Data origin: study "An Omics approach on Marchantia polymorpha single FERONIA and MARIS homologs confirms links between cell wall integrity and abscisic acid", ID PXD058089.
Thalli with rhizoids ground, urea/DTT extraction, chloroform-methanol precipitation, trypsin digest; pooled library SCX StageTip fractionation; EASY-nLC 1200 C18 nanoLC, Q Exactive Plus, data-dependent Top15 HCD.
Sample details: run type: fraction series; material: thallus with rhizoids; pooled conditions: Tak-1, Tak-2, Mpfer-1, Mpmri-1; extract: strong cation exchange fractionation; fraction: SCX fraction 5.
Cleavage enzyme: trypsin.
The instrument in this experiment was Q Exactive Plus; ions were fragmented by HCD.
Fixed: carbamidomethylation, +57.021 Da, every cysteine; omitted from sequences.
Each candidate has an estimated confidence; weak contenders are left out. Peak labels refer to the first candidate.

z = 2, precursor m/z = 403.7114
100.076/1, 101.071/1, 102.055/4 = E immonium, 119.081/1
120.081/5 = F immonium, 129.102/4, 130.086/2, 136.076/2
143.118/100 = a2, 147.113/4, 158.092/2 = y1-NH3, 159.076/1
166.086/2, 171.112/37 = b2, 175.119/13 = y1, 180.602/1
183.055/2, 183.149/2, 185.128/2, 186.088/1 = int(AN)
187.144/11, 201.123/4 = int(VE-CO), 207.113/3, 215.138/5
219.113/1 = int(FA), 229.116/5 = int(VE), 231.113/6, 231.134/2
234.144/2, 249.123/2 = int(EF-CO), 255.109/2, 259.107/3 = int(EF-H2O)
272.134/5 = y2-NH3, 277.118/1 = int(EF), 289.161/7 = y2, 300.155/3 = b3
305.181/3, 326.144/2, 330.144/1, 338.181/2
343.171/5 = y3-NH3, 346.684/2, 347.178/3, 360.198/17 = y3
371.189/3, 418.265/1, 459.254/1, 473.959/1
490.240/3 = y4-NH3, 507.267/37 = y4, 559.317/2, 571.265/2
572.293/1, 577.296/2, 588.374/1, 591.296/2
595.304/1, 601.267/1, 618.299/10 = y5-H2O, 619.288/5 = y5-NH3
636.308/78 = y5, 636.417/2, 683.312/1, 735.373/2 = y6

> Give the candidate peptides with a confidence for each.
AVEFANR
Assignment confidence: 0.99
Close rivals: -

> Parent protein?
Clathrin heavy chain (AXG93_2402s1260, A0A176VTJ1), residues 1109 to 1115.

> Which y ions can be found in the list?
y1, y2, y3, y4, y5 and y6.